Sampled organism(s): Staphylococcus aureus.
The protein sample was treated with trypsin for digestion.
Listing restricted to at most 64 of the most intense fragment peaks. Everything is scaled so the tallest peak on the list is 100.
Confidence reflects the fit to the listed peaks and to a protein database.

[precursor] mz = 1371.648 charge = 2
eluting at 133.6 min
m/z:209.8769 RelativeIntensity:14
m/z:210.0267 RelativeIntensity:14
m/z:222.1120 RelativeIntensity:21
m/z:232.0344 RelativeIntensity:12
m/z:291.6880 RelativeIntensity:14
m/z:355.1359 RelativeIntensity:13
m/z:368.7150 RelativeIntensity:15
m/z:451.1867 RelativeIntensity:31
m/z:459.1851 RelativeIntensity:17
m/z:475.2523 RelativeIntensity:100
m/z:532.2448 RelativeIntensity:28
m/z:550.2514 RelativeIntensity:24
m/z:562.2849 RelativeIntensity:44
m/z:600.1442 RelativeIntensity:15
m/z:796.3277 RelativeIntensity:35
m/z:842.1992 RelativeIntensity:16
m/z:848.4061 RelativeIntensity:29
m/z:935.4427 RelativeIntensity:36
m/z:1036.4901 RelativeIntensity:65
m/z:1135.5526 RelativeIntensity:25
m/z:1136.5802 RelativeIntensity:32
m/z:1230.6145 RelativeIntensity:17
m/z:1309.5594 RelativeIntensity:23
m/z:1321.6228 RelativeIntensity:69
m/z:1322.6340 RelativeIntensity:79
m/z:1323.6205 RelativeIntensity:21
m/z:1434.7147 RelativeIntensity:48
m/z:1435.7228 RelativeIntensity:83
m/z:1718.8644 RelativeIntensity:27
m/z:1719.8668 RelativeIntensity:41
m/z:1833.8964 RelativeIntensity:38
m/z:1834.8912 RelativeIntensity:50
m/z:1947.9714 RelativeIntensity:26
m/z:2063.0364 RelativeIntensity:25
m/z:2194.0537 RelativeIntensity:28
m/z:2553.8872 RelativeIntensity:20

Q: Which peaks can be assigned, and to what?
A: 475.2523 is y5, 562.2849 is y6 +S, 848.4061 is y9 +GTQ, 935.4427 is y10 +S, 1036.4901 is y11 +T, 1135.5526 is y12 +V, 1321.6228 is y14 +GE, 1434.7147 is y15 +I, 1718.8644 is y18 +GNI, 1833.8964 is y19 +D, 451.1867 is b4, 550.2514 is b5 +V, 796.3277 is b7 +MD, 532.2448 is b5-H2O, 1322.6340 is y14 iso1, 1435.7228 is y15 iso1, 1719.8668 is y18 iso1, 1834.8912 is y19 iso1

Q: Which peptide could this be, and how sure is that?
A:
  TGYEVMDLDGNIIGEVTSGTQSPSSGK: 99%

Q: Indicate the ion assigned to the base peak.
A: mz=475.2523; ion=y5; description=the last 5 residues (PSSGK), charge 1+

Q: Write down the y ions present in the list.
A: y5, y6, y9, y10, y11, y12, y14, y15, y18 and y19.

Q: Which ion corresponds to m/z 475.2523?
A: The ion y5 gives the peak at m/z 475.2523; it corresponds to the last 5 residues (PSSGK), charge 1+.